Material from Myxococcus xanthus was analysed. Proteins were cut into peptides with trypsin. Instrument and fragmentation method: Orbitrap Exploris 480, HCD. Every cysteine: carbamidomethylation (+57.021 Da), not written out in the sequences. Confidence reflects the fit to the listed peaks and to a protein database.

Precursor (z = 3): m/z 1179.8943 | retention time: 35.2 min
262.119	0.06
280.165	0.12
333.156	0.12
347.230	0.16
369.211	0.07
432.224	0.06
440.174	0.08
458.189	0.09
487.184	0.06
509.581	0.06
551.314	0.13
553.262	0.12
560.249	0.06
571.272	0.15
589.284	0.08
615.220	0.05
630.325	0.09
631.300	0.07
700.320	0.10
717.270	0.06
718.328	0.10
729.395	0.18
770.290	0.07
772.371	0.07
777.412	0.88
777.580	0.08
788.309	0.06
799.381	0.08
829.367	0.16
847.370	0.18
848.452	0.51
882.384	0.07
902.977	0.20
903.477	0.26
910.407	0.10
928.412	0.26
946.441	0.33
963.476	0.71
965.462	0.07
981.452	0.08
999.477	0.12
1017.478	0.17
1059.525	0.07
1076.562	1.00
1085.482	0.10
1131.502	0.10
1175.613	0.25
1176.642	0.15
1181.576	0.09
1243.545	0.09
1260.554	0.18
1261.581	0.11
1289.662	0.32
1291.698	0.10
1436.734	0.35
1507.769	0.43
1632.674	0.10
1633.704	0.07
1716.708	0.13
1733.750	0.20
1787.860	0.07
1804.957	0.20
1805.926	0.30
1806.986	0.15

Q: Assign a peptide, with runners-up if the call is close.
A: EASSTIEEVANEGGEETPTVAFNVLDAPEGFTVK (99%)

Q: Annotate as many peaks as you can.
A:
mz,ion
262.119,internal-FN
333.156,internal-AFN
347.230,y3
369.211,internal-PTVA
432.224,internal-VAFN
458.189,b5-H2O
551.314,y5
571.272,b6-H2O
589.284,b6
630.325,internal-PTVAFN
700.320,b7-H2O
718.328,b7
777.412,y7
829.367,b8-H2O
847.370,b8
848.452,y8
902.977,y17++
903.477,y17++ M+1
928.412,b9-H2O
946.441,b9
963.476,y9
999.477,b10-H2O
1017.478,b10
1059.525,y10-NH3
1076.562,y10
1131.502,b11
1175.613,y11
1243.545,b12-NH3
1260.554,b12
1289.662,y12
1436.734,y13
1507.769,y14
1632.674,b16
1716.708,b17-NH3
1733.750,b17
1804.957,y17